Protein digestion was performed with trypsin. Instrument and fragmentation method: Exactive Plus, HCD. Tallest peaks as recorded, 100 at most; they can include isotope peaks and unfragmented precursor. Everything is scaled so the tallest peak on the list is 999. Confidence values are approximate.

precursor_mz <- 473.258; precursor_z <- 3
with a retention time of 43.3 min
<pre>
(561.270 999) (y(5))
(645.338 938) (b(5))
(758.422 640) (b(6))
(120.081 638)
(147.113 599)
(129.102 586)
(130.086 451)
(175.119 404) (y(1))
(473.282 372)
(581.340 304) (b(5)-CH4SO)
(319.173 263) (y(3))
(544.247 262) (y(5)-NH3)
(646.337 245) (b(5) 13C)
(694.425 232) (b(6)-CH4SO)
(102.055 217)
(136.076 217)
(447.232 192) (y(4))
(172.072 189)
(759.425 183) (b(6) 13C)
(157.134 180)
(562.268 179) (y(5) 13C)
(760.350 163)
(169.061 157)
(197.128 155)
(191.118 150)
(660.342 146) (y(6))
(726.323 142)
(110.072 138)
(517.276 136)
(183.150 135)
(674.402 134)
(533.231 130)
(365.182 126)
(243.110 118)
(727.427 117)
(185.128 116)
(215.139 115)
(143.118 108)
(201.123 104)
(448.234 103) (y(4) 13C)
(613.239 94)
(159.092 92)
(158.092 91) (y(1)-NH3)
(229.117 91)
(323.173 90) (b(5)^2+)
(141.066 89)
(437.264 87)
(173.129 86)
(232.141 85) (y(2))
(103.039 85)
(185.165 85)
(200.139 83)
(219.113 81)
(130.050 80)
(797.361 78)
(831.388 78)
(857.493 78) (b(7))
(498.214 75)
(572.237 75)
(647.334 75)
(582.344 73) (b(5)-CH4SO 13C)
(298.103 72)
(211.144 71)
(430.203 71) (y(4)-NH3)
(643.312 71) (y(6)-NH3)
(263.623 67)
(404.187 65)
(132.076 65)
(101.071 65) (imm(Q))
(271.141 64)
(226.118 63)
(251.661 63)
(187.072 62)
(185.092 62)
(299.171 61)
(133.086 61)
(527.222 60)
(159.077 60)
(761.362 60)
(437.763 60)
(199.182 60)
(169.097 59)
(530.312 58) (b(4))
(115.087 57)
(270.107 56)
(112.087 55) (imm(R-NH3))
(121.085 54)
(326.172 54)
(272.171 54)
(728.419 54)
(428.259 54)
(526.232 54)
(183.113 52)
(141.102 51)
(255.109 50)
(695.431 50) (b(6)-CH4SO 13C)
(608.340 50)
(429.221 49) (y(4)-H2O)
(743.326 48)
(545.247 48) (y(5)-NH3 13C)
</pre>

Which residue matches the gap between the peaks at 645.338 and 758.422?
Gap 113.084: leucine or isoleucine (L/I), residue mass 113.084.

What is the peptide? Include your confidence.
1. M[Oxidation]RLIDLVNQSGR [99%]

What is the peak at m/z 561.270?
The ion y(5) gives the peak at m/z 561.270; it corresponds to the last 5 residues (NQSGR), charge 1+.